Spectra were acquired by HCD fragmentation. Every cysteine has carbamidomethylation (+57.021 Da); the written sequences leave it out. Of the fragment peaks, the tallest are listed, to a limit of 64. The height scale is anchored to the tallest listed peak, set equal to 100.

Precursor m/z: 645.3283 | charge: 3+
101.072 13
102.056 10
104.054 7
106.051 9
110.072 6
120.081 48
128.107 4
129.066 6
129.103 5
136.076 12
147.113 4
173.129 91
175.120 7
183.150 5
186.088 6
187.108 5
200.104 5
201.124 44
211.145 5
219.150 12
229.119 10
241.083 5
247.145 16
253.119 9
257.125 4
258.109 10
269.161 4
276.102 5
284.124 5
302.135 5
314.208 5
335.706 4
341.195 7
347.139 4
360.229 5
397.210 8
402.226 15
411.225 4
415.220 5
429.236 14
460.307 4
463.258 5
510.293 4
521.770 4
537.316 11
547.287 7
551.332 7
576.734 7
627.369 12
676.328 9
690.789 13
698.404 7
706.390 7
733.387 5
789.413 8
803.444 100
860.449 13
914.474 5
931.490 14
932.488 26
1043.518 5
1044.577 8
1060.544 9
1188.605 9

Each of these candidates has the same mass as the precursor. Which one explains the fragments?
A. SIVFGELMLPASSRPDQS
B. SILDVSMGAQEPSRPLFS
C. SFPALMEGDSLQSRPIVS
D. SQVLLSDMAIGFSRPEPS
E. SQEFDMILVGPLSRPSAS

Candidate B, SILDVSMGAQEPSRPLFS.

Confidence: 0.99
Fragment matches: 106.051 [y1], 253.119 [y2], 463.258 [y4], 706.390 [y6], 803.444 [y7], 402.226 [y7^2+], 932.488 [y8], 1060.544 [y9], 1188.605 [y11], 201.124 [b2], 314.208 [b3], 429.236 [b4], 914.474 [y8-18], 1043.518 [y9-17], 521.770 [y9-18^2+], 411.225 [b4-18], 510.293 [b5-18], 173.129 [a2], 129.066 [int(GA)], 183.150 [int(PL-28)], 187.108 [int(VS)], 200.104 [int(AQ)], 211.145 [int(PL)], 229.119 [int(LD)], 257.125 [int(GAQ)], 258.109 [int(QE)], 276.102 [int(SMG)], 284.124 [int(DVS-18)], 302.135 [int(DVS)], 341.195 [int(PSR)], 347.139 [int(SMGA)], 415.220 [int(LDVS)], 551.332 [int(PSRPL)], 698.404 [int(PSRPLF)], 101.072 [imm Q], 102.056 [imm E], 104.054 [imm M], 120.081 [imm F]